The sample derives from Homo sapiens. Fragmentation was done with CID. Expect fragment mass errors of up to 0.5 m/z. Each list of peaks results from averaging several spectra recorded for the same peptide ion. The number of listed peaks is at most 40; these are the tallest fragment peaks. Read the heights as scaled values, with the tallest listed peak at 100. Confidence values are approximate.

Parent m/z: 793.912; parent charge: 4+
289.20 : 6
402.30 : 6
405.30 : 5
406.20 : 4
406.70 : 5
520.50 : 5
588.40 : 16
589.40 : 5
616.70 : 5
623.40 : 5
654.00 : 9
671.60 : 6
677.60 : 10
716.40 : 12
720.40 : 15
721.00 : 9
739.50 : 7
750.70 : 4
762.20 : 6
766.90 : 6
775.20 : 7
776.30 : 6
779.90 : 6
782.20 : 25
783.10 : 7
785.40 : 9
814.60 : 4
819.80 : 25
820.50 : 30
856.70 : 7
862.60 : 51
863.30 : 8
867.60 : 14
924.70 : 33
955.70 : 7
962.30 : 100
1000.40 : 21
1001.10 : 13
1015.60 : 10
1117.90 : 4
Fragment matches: y2 289.20, y3 402.30, y4 588.40, y5 716.40, y15++ 862.60, b15++ 775.20, b17++ 867.60, b23+++ 782.20, b24+++ 819.80, b26+++ 924.70, b27+++ 962.30, b19+++ or y17+++ 654.00, b20+++ or y18+++ 677.60, y12++ or b21+++ 720.40, y27+++ or b28+++ 1000.40, b20++ or a10 1015.60, y4 iso1 589.40
Best match: SSSRTPSDKPVAHVVANPQAEGQLQWLNR (confident)
Molecular formula: C136H218N44O44 | Calculated monoisotopic mass: 3171.6174 Da | Bonds covered: 8 of 28 | Protein: Tumor necrosis factor (TNF, P01375) | Taxon: Homo sapiens | Stretches of unproven order: S1-V14, A16-N17, P18-Q23, N28-R29